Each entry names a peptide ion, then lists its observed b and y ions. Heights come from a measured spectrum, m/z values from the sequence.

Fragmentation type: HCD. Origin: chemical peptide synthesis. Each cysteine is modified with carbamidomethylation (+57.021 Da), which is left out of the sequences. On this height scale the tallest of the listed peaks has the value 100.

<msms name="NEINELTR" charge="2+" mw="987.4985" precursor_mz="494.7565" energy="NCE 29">
<masses>175.119 244.093 316.672 357.177 373.214 632.336 745.420 874.463</masses>
<heights>7 52 2 18 1 100 90 13</heights>
<annotation>"y1" "b2" "y5++" "b3" "y6++" "y5" "y6" "y7"</annotation>
</msms>

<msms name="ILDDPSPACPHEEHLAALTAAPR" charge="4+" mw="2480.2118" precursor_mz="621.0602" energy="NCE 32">
<masses>175.119 227.175 258.150 272.172 342.202 343.209 414.246 457.229 510.801 515.294 571.263 575.322 581.958 614.309 618.621 628.378 639.844 641.314 643.320 656.316 675.671 699.415 708.373 714.013 752.355 756.900 770.452 790.050 799.849 836.915 872.433 883.536 920.960 964.476 1013.002 1020.595 1149.637 1278.680 1415.739 1512.792</masses>
<heights>6 42 1 7 9 11 20 11 5 46 1 3 1 65 2 23 3 2 12 1 41 30 18 5 1 56 48 2 4 19 16 14 100 26 18 5 5 4 2 5</heights>
<annotation>"y1" "b2" "y5++" "y2" "b3" "y3" "y4" "b4" "y10++" "y5" "b15+++" "y11++" "y16+++" "y17+++" "b17+++" "y6" "y12++" "b6" "y18+++" "b18+++" "y19+++" "y7" "y13++" "y20+++" "y21+++" "y14++" "y8" "y22+++" "b14++" "y15++" "y16++" "y9" "y17++" "y18++" "y19++" "y10" "y11" "y12" "y13" "y14"</annotation>
</msms>

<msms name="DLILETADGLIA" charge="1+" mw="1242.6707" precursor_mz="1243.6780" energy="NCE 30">
<masses>229.118 342.202 455.286 584.329 685.377 756.414 871.441 928.462 1041.546</masses>
<heights>36 100 40 25 16 9 10 46 5</heights>
<annotation>"b2" "b3" "b4" "b5" "b6" "b7" "b8" "b9" "b10"</annotation>
</msms>

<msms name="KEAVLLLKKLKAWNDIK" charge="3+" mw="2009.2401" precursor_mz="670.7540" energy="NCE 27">
<masses>147.113 258.145 260.197 329.182 375.224 428.250 437.743 489.267 512.350 541.334 558.332 568.892 622.380 632.939 654.419 668.458 675.346 678.922 735.464 746.383 761.498 767.503 792.006 841.540 874.478 876.033 877.059 895.598 932.575 941.580 987.562 1115.657 1136.776 1243.752</masses>
<heights>38 9 90 6 4 9 2 6 15 12 17 20 27 20 16 9 11 7 13 24 2 13 23 15 21 100 81 9 33 98 18 10 5 2</heights>
<annotation>"y1" "b2" "y2" "b3" "y3" "b4" "y7++" "y4" "b9++" "b5" "y9++" "b10++" "y10++" "b11++" "b6" "b12++" "y5" "y11++" "y12++" "y6" "b13++" "b7" "y13++" "y14++" "y7" "b15++" "y15++" "b8" "b16++" "y16++" "y8" "y9" "b10" "y10"</annotation>
</msms>

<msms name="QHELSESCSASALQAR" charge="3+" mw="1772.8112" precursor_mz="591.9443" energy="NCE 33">
<masses>175.119 244.153 246.156 266.125 298.145 323.188 362.667 374.215 395.167 406.183 482.237 486.198 487.299 508.251 558.336 595.283 645.368 716.405 724.326 803.437 811.358 963.468 971.389 1050.500 1058.421 1129.458</masses>
<heights>8 2 9 6 1 2 6 21 7 10 1 2 44 9 39 6 100 35 15 39 11 6 3 2 2 1</heights>
<annotation>"y1" "y4++" "y2" "b2" "b5++" "y6++" "b6++" "y3" "b3" "b7++" "y9++" "b8++" "y4" "b4" "y5" "b5" "y6" "y7" "b6" "y8" "b7" "y9" "b8" "y10" "b9" "b10"</annotation>
</msms>

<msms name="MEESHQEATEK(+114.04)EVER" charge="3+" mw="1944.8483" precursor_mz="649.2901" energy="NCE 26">
<masses>175.119 261.090 304.162 387.709 403.230 436.166 452.230 502.754 532.273 538.273 707.799 735.353 774.410 778.869 821.854 843.390 871.325 886.376 903.453 907.911 942.362 1043.410 1172.452</masses>
<heights>26 32 23 20 21 19 13 27 48 18 24 14 29 36 14 100 11 13 18 89 29 24 23</heights>
<annotation>"y1" "b2" "y2" "y5++" "y3" "b7++" "y6++" "y7++" "y4" "y8++" "b11++" "y11++" "y5" "y12++" "b13++" "y13++" "b7" "b14++" "y6" "y14++" "b8" "b9" "b10"</annotation>
</msms>

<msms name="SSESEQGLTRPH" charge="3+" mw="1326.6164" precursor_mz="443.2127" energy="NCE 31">
<masses>156.077 175.071 253.130 255.643 304.114 312.185 340.696 391.146 404.725 409.231 469.246 510.278 512.762 577.283 620.799 623.362 680.384 808.442 937.485 1024.517</masses>
<heights>78 41 41 4 7 6 16 3 17 18 4 74 40 14 9 18 100 31 6 5</heights>
<annotation>"y1" "b2" "y2" "y4++" "b3" "y5++" "y6++" "b4" "y7++" "y3" "y8++" "y4" "y9++" "y10++" "y11++" "y5" "y6" "y7" "y8" "y9"</annotation>
</msms>

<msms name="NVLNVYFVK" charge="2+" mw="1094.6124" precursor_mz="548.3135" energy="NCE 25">
<masses>147.113 214.119 246.181 327.203 393.250 441.246 441.758 491.292 540.314 556.313 655.381 769.424 882.508 981.577</masses>
<heights>5 71 3 15 7 2 3 2 4 10 7 34 100 1</heights>
<annotation>"y1" "b2" "y2" "b3" "y3" "b4" "y7++" "y8++" "b5" "y4" "y5" "y6" "y7" "y8"</annotation>
</msms>

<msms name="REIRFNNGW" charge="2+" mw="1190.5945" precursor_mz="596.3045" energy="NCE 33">
<masses>205.097 262.119 278.172 286.151 351.706 376.162 399.235 408.727 465.749 494.260 555.336 637.273 793.374 816.448 906.458 1035.501</masses>
<heights>80 91 36 54 15 15 44 41 54 53 18 8 19 12 100 69</heights>
<annotation>"y1" "y2" "b4++" "b2" "b5++" "y3" "b3" "b6++" "b7++" "b8++" "b4" "y5" "y6" "b6" "y7" "y8"</annotation>
</msms>